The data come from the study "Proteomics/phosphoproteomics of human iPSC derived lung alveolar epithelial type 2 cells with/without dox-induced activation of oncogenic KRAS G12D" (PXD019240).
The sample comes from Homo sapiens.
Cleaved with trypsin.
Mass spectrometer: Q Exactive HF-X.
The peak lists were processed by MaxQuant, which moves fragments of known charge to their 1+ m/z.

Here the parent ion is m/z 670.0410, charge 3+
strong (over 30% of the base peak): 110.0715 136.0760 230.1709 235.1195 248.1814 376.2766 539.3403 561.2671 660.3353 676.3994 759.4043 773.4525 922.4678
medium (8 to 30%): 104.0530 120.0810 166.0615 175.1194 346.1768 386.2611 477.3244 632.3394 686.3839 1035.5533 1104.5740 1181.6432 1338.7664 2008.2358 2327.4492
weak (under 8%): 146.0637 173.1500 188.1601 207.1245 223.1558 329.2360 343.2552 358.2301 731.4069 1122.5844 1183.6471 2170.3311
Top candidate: [TMT6plex]-C[Carbamidomethyl]GNVVYISIPHYK[TMT6plex] [near certain]
Elemental formula: C87[13C]8H148N20[15N]2O23S
Calculated mass: 2007.1017 Da
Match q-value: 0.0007
Species: Homo sapiens
Measured neutral mass: 2007.101 Da
Peak labels:
110.07	imm. H
136.08	imm. Y
207.12	internal PH-CO
230.17	tag ion
235.12	internal PH
376.28	y1
539.34	y2
561.27	b3
632.34	a4
660.34	b4
676.40	y3
731.41	a5
759.40	b5
773.45	y4
922.47	b6
1035.55	b7
1104.57	b8-H2O
1122.58	b8